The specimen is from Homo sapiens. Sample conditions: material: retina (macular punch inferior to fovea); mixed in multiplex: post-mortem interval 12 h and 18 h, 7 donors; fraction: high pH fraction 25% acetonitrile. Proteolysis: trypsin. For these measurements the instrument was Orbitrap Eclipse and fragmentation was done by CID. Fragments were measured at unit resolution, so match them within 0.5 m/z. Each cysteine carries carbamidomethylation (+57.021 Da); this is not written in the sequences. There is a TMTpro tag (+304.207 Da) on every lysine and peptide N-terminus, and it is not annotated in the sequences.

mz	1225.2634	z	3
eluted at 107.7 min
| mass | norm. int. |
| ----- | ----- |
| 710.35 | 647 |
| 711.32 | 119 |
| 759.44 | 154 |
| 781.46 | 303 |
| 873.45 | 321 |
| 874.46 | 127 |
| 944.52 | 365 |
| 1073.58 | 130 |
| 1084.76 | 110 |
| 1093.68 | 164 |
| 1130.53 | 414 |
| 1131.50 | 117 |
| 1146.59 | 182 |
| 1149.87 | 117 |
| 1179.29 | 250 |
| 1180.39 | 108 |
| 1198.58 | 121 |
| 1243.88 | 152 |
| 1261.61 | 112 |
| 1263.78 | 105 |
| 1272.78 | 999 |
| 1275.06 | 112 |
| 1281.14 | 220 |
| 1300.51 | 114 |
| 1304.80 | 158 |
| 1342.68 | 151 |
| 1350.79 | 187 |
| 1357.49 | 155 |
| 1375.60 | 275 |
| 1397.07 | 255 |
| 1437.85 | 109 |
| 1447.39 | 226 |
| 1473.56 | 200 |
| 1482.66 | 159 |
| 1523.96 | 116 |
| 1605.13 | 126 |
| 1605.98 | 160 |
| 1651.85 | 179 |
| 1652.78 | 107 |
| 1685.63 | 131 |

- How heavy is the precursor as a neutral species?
  Result 3672.768 Da; calc: (m/z − 1.00728) × 3.

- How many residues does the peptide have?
  It has 28 residues.

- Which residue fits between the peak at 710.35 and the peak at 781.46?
  That is a gap of 71.11, so it matches alanine (A) (residue mass 71.04).

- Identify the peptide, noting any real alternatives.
    LDLLNSGEGFSDVFEEEINMGEYAGSDK 99%

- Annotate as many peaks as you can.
  710.35,y4
711.32,y4 M+1
759.44,b4
781.46,y5
873.45,b5
874.46,b5 M+1
944.52,y6
1073.58,y7
1093.68,b17^2+
1130.53,y8
1131.50,y8 M+1
1146.59,b8
1261.61,y9
1263.78,b20-H2O^2+
1272.78,b20^2+
1350.79,b10
1357.49,y22^2+
1375.60,y10
1437.85,b11
1447.39,b23^2+
1482.66,b24^2+
1651.85,b13
1652.78,b13 M+1